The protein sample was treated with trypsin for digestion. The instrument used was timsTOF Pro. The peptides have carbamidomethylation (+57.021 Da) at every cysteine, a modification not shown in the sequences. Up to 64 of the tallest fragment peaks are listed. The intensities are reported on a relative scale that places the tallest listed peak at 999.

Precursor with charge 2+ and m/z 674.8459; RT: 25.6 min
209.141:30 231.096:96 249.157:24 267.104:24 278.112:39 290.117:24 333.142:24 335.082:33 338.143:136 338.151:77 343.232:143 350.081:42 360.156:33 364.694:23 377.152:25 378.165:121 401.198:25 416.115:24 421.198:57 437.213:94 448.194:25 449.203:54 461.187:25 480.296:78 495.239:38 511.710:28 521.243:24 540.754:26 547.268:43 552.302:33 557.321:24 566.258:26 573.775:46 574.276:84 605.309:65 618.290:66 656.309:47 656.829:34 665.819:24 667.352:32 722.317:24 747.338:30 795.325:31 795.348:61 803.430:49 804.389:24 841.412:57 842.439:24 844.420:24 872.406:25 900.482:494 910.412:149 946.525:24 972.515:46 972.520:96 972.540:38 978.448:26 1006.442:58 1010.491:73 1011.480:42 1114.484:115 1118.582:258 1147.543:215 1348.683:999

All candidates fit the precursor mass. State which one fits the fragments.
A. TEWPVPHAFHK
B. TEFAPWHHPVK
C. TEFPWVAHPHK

Candidate B.

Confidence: 99%
Peak annotations:
- b(2), 231.096
- y(3), 343.232
- b(3)-H2O, 360.156
- b(3), 378.165
- internal PWH, 421.198
- b(4), 449.203
- y(4), 480.296
- y(6), 803.430
- y(7), 900.482
- b(8), 1006.442
- y(9), 1118.582
- precursor, 1348.683